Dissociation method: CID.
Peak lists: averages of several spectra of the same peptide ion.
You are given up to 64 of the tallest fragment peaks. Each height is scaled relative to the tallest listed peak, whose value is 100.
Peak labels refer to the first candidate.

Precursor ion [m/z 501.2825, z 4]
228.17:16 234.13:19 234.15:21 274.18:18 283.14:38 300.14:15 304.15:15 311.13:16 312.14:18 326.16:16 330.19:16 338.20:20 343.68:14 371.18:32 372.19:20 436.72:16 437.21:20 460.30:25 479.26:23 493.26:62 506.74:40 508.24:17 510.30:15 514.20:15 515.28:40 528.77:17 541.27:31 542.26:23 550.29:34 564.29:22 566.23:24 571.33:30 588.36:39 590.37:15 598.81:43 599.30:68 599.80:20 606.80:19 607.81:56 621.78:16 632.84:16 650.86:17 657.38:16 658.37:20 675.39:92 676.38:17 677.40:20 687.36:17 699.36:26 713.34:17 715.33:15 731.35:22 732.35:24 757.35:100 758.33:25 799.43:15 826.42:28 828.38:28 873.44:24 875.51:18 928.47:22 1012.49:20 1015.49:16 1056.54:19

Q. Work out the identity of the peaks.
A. y2 = 234.15, b3 = 300.14, y6++ = 338.20, b4 = 371.18, DAIH internal = 437.21, y4 = 460.30, b10++ = 493.26, b11++ = 528.77, b12++ = 564.29, y5-NH3 = 571.33, y5 = 588.36, b13-H2O++ = 598.81, b13++ = 607.81, y6-H2O = 657.38, y6-NH3 = 658.37, y6 = 675.39, y8 = 875.51, b9 = 928.47, b11 = 1056.54

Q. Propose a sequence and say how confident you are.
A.
1. IADAIHLHGGAASLSQILSK 99%

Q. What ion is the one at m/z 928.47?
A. At m/z 928.47: b9, corresponding to the first 9 residues (IADAIHLHG), charge 1+.